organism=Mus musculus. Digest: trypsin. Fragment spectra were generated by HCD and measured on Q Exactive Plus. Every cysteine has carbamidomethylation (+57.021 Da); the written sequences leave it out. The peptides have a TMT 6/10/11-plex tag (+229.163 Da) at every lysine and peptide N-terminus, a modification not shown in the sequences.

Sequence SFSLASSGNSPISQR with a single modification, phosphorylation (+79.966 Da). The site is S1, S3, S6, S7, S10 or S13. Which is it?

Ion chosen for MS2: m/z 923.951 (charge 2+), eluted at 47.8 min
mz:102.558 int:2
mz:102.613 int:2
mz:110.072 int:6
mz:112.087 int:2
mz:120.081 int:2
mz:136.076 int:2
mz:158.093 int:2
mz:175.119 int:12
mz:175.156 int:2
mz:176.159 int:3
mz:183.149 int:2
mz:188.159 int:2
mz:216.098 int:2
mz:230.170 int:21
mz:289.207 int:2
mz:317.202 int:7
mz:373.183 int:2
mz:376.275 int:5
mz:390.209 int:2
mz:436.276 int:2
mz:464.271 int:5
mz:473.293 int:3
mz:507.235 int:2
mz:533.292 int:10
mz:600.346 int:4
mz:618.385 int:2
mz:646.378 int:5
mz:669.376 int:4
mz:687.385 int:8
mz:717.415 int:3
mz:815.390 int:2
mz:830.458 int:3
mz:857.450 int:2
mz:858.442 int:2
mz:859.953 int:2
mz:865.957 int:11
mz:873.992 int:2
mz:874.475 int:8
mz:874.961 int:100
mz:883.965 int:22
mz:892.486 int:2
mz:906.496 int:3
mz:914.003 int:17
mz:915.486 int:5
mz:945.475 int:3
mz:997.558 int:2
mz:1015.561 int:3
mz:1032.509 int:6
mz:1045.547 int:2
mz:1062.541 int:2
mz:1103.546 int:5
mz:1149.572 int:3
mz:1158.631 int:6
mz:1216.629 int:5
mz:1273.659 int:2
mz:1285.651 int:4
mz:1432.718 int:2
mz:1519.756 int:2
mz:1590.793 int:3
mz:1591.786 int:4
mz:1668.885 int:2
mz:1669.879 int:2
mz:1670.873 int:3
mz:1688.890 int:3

Site: S3. Peptide: SFS(+79.97)LASSGNSPISQR. For b1+ at 317.202 and b2+ at 464.271, S3 gives a match and placement on S1 gives none. What is seen for y10+ at 1032.509, y11+ at 1103.546 and y12+ at 1216.629 fits S3 and does not fit S6. Modification at S3 explains y10+ at 1032.509, y11+ at 1103.546 and y12+ at 1216.629; modification at S7 does not.

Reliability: 99%
Interpreted peaks: 175.119 (y1+), 390.209 (y3+), 600.346 (y5+), 687.385 (y6+), 858.442 (y8+), 945.475 (y9+), 1032.509 (y10+), 1103.546 (y11+), 1216.629 (y12+), 317.202 (b1+), 464.271 (b2+), 815.390 (b5+), 158.093 (y1-NH3+), 373.183 (y3-NH3+), 1285.651 (y13-H3PO4+), 1432.718 (y14-H3PO4+), 533.292 (b3-H3PO4+), 646.378 (b4-H3PO4+), 717.415 (b5-H3PO4+), 1062.541 (b9-H3PO4+), 1149.572 (b10-H3PO4+), 289.207 (a1+), 436.276 (a2+), 874.961 (parent-H3PO4++), 216.098 (internal SQ), 112.087 (imm R-NH3), 120.081 (imm F), 230.170 (tag ion)